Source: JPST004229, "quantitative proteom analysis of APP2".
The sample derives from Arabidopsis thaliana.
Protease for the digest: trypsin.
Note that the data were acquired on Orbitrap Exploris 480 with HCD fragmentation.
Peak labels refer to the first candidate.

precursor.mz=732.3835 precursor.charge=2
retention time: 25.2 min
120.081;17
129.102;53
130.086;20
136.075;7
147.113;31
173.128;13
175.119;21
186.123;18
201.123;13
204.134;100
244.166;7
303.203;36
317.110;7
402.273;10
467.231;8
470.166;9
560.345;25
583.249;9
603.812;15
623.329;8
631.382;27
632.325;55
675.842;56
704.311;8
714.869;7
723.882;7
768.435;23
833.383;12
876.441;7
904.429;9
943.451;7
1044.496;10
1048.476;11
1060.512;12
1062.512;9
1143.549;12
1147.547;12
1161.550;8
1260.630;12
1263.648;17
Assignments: y1 (147.113), y2 (204.134), y3 (303.203), y4 (402.273), y6 (560.345), y7 (631.382), y8 (768.435), y12²⁺ (603.812), y13 (1263.648), y13²⁺ (632.325), y14²⁺ (675.842), b2 (201.123), b6 (583.249), b8 (833.383), b9 (904.429), b11 (1062.512), b12 (1161.550), b13 (1260.630), y1-H2O (129.102), y1-NH3 (130.086), y2-H2O (186.123), y13-H2O²⁺ (623.329), b10-H2O (943.451), b11-H2O (1044.496), b12-H2O (1143.549), a2 (173.128), parent-NH3²⁺ (723.882), SGGD internal (317.110)
Sequence: LSGGDH(+15.99)IHAGTVVGK
Match probability: 70%
Observed mass: 1462.752 Da